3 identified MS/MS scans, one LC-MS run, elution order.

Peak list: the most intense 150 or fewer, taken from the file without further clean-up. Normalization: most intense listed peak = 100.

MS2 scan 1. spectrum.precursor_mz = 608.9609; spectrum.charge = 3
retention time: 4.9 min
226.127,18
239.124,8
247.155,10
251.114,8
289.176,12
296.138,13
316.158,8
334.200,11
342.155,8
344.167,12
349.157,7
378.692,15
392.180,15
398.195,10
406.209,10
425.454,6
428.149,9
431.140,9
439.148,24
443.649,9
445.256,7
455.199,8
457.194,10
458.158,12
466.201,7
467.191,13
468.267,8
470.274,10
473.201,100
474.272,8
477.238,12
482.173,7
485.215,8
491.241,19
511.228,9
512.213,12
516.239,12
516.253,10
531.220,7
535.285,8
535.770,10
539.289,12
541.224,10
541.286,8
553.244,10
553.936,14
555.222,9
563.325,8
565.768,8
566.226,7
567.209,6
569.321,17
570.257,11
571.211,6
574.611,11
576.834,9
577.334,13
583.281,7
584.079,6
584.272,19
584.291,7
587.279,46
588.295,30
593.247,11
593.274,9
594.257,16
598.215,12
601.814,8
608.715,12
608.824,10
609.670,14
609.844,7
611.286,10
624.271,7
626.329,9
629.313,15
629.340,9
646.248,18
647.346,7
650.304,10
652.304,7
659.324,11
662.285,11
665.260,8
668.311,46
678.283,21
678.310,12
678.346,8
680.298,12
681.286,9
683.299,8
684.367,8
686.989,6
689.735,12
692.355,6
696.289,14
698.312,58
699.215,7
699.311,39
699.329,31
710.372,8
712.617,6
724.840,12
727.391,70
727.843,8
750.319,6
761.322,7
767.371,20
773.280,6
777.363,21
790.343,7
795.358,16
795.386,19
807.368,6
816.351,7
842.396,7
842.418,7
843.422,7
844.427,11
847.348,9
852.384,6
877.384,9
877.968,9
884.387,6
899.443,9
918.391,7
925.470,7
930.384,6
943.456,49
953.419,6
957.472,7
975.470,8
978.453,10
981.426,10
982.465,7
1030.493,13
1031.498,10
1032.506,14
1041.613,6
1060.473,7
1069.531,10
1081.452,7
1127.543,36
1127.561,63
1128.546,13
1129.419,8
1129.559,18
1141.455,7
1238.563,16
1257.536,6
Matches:
#1 NKDDPQPSTDGTHVWK - 90%
PTMs: none
Chemical formula: C78H117N23O28
Precursor error: +9.3 ppm
Bonds covered: 8 of 15
Stretches of unproven order: N1-D4, G11-T12, H13-K16
Assigned peaks:
ion	m/z
b4	473.20
y6	727.39
b6	698.31
y8	943.46
y12-NH3²⁺	668.31
b6 M+1	699.31
y10	1127.54
b7-H2O	777.36
a7	767.37
y10 M+2	1129.56
y4	569.32
b7	795.36
y11-NH3	1238.56
internal GTH	296.14
y10 M+1	1128.55
y9	1030.49
b6-H2O	680.30
b5	570.26
b10-NH3²⁺	541.22
y9 M+1	1031.50
b6-NH3	681.29
y6-NH3	710.37
y7 M+1	843.42
b10-NH3	1081.45
y7	842.42
y8-H2O	925.47

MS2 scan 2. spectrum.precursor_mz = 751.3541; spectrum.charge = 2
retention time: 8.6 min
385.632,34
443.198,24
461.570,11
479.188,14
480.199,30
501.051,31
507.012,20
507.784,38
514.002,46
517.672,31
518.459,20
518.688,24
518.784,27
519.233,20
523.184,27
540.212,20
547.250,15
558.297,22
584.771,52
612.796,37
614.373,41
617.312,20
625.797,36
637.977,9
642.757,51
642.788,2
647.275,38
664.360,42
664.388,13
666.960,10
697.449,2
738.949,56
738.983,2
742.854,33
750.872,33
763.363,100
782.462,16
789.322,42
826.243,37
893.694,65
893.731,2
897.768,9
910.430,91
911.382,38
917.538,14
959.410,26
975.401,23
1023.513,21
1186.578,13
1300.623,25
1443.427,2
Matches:
#1 NSNYLFSDSNVNK - 90%
PTMs: none
Chemical formula: C64H96N18O24
Precursor error: +6.1 ppm
Bonds covered: 5 of 12
Stretches of unproven order: N1-S2, S7-K13
Assigned peaks:
ion	m/z
y7	763.36
y8	910.43
y11	1300.62
y9	1023.51
b4	479.19
y10	1186.58

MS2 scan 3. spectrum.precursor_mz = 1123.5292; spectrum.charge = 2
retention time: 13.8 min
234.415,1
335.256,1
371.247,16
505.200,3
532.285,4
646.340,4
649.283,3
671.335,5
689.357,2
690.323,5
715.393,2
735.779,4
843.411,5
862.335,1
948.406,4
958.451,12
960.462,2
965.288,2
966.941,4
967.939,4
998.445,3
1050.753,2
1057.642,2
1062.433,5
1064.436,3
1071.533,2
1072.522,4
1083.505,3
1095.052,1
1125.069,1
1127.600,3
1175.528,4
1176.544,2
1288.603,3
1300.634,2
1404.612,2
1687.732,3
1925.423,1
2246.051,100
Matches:
#1 ALEM[Oxidation]VEEEDLIDEDDIPVR - 90%
PTMs: oxidation on M4
Chemical formula: C94H152N22O39S
Precursor error: +5.8 ppm
Bonds covered: 6 of 18
Stretches of unproven order: A1-E3, M4-D9, E13-I16, P17-R19
Assigned peaks:
ion	m/z
precursor	2246.05
y3	371.25
y8	958.45
y7	843.41
b9	1062.43
y16²⁺	966.94
b10	1175.53
internal EM[Oxidation]VE	505.20
b11	1288.60
y9	1071.53

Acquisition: Proteolysis: trypsin.